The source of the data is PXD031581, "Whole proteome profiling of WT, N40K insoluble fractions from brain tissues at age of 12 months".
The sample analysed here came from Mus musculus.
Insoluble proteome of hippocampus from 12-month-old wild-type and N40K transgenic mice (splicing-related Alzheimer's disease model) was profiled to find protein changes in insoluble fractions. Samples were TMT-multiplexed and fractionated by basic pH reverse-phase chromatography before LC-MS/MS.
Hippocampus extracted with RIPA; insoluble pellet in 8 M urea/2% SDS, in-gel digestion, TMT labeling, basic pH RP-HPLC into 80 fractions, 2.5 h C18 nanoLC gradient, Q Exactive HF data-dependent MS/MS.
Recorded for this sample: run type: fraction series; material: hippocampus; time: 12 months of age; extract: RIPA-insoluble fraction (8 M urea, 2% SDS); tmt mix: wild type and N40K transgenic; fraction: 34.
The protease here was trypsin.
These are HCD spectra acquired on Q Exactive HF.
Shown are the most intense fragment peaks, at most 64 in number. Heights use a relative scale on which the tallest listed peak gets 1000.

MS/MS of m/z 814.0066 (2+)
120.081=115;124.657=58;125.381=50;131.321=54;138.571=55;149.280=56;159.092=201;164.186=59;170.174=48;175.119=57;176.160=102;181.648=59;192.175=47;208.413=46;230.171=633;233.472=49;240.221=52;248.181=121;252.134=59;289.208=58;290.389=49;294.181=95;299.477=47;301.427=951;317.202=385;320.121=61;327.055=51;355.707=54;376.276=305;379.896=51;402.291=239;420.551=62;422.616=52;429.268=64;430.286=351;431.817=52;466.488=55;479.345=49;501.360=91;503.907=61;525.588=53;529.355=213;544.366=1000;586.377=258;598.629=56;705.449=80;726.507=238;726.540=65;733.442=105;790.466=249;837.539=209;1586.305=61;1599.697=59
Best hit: [TMT6plex]-SLVGFGPPVPAK[TMT6plex]
Confidence: 99%
Molecular formula: C72[13C]8H129N15[15N]2O18
Share of listed intensity explained: 57%
Order not fixed by the main ion series: P7-V9, P10-A11
Fragment matches:
Imm-F	120.081
whole tag	230.171
internal-GPP	252.134
a1	289.208
internal-PPV	294.181
b1	317.202
y1	376.276
a2	402.291
b2	430.286
a3	501.360
b3	529.355
y3	544.366
b4	586.377
a5	705.449
b5	733.442
b6	790.466
y6	837.539